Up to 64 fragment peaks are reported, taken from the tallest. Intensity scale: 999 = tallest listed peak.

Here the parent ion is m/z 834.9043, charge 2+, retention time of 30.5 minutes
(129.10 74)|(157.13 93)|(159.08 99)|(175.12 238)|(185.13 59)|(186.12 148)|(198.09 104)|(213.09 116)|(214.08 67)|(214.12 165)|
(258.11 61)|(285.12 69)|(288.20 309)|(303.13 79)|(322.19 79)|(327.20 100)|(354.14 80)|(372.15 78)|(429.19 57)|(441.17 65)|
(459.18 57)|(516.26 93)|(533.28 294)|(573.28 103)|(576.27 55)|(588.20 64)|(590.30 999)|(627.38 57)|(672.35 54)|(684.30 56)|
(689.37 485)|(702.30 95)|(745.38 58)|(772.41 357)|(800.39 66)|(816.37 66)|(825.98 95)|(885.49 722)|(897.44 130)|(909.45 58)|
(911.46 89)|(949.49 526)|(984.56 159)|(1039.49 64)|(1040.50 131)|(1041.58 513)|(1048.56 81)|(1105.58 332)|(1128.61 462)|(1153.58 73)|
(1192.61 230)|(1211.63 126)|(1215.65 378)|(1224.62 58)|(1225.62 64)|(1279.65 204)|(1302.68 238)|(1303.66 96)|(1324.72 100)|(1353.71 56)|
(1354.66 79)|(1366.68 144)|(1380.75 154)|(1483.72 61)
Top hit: GTGSSSSGVLM(+15.99)VGPNFR - secure
Modified residues: oxidation on M11
Elemental formula: C69H113N21O25S
Error: +0.2 ppm
Matched intensity: 68%
Taxon: Mus musculus
Neutral mass: 1667.794 Da
Residues whose order the peaks leave open: G1-T2, G3-S4, L10-M11, P14-N15
Interpreted peaks: {"b2": 159.08, "y1": 175.12, "b3-H2O": 198.09, "b4-H2O": 285.12, "b4": 303.13, "y2": 322.19, "b5-H2O": 372.15, "b6-H2O": 459.18, "y4-NH3": 516.26, "y4": 533.28, "y5-NH3": 573.28, "y5": 590.30, "y6-NH3": 672.35, "y6": 689.37, "y7-CH4SO": 772.41, "y8-CH4SO": 885.49, "y8": 949.49, "y9-CH4SO": 984.56, "y10-CH4SO": 1041.58, "y9": 1048.56, "y10": 1105.58, "y11-CH4SO": 1128.61, "y11": 1192.61, "y12-CH4SO": 1215.65, "y12": 1279.65, "y13-CH4SO": 1302.68, "y13": 1366.68}

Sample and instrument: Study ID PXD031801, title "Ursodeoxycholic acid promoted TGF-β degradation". The sample material stems from Mus musculus. Peptides were produced with trypsin as the protease. Instrument and fragmentation method: Orbitrap Fusion Lumos, HCD.